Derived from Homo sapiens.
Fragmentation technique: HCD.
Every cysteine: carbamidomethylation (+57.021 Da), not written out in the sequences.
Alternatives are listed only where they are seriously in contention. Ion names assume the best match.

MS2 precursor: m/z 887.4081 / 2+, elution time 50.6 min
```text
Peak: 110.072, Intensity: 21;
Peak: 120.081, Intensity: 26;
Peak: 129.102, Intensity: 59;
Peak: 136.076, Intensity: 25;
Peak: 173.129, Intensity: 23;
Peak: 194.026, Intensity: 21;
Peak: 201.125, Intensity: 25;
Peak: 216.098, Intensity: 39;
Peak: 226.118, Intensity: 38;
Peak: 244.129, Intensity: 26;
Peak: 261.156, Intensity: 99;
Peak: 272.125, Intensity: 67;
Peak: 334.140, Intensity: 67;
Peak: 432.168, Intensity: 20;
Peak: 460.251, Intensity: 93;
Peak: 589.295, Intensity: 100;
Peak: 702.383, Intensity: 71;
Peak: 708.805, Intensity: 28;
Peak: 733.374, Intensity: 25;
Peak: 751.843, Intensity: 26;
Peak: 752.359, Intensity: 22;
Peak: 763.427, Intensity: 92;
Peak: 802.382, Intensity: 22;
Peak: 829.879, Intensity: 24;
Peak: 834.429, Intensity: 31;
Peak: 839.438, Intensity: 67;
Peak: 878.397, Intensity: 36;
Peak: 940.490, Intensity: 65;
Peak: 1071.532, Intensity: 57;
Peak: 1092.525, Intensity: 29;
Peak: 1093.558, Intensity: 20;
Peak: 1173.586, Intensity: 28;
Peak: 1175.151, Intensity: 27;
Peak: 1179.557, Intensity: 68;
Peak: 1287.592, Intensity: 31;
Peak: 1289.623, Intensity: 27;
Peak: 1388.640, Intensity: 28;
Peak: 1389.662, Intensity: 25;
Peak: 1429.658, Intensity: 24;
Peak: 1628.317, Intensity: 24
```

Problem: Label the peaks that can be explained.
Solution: y2 +NK = 261.156, y4 +AQ = 460.251, y5 +E = 589.295, y6 +L = 702.383, y7 +H = 839.438, y8 +T = 940.490, y9 +M = 1071.532, y11 +DT = 1287.592, y12 +T = 1388.640, y13²⁺ +N = 751.843, y15²⁺ +GV = 829.879, b3 +DGV = 272.125, y1-H2O = 129.102, a3 = 244.129, precursor-H2O²⁺ = 878.397, internal NT = 216.098, immonium H = 110.072

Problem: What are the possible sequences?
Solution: DGVNTDTMTHLEAQNK
Chance of being right: 99%